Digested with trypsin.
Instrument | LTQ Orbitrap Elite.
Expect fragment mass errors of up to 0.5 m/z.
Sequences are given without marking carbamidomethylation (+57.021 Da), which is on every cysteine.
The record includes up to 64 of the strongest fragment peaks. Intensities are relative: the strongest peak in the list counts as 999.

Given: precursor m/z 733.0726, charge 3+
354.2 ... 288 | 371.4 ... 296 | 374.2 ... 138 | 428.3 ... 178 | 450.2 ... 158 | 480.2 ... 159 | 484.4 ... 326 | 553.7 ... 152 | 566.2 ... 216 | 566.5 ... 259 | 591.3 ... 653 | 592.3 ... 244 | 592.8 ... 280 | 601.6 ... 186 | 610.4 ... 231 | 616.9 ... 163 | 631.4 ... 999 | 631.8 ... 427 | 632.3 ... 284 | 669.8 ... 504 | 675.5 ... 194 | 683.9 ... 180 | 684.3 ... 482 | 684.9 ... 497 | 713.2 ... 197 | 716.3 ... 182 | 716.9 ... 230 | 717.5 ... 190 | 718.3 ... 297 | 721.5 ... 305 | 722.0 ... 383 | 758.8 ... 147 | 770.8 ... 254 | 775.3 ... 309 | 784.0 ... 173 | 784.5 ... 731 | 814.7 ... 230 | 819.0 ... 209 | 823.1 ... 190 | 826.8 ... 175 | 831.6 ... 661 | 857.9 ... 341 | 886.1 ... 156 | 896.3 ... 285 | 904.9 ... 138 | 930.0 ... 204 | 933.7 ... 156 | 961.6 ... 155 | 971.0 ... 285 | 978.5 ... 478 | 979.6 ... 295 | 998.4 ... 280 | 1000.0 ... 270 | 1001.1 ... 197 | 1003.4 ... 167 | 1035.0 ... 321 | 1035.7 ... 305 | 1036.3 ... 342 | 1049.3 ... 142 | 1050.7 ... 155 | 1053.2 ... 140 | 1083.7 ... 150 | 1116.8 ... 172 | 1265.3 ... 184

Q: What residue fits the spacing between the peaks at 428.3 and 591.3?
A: The difference is 163.0, which corresponds to tyrosine (Y), residue mass 163.1.

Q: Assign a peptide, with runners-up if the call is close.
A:
  KADLYDKVSQAFTVFLPVR - near certain

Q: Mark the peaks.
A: {"b6(2+) or y3-NH3": 354.2, "y3": 371.4, "b4": 428.3, "y4": 484.4, "b5": 591.3, "b5 iso1": 592.3, "b11(2+)": 610.4, "y5": 631.4, "b12(2+)": 684.3, "b14(2+)": 784.0, "y7": 831.6, "b15(2+)": 857.9, "y8-NH3": 961.6, "y8": 978.5, "y8 iso1": 979.6, "y18(2+)": 1035.0}

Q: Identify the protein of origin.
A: GMP synthase [glutamine-hydrolyzing] (guaA, P64295), residues 437 to 455.

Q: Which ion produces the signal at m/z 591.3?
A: The peak at m/z 591.3 is assigned to b5, which represents the first 5 residues (KADLY), charge 1+.

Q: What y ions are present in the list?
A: y3, y4, y5, y7, y8 and y18.